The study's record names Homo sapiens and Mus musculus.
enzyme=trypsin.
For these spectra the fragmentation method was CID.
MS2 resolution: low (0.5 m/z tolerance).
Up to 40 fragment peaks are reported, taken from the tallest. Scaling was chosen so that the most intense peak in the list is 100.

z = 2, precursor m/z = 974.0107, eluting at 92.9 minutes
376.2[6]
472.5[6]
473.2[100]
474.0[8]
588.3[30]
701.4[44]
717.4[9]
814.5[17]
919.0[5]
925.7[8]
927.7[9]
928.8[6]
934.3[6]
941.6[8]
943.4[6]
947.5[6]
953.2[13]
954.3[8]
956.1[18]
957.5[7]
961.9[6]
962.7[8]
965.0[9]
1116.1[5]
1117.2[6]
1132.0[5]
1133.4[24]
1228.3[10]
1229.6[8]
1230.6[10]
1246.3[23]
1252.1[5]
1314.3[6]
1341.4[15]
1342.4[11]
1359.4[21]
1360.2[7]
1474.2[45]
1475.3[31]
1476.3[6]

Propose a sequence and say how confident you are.
TGTVNEDSSEIILDPK[TMT6plex] (99%)

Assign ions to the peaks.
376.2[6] y1
472.5[6] ?
473.2[100] y2 or b5
474.0[8] ?
588.3[30] y3
701.4[44] y4
717.4[9] b7
814.5[17] y5
919.0[5] ?
925.7[8] ?
927.7[9] y6
928.8[6] y6 isotope
934.3[6] ?
941.6[8] ?
943.4[6] ?
947.5[6] ?
953.2[13] ?
954.3[8] ?
956.1[18] ?
957.5[7] ?
961.9[6] ?
962.7[8] ?
965.0[9] precursor-H2O++
1116.1[5] ?
1117.2[6] ?
1132.0[5] ?
1133.4[24] b11
1228.3[10] b12-H2O
1229.6[8] b12-NH3
1230.6[10] y9
1246.3[23] b12
1252.1[5] ?
1314.3[6] ?
1341.4[15] b13-H2O
1342.4[11] b13-H2O isotope
1359.4[21] b13
1360.2[7] b13 isotope
1474.2[45] ?
1475.3[31] ?
1476.3[6] ?

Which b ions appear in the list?
b7, b11, b12 and b13.

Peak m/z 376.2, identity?
The peak at m/z 376.2 belongs to y1, i.e. the last residue (K), charge 1+.

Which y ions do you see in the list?
y1, y3, y4, y5, y6 and y9.

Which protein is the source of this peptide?
Potassium/sodium hyperpolarization-activated cyclic nucleotide-gated channel 1 (HCN1, O60741, Homo sapiens), residues 196 to 211 (not unique: other genes encoding it, 1).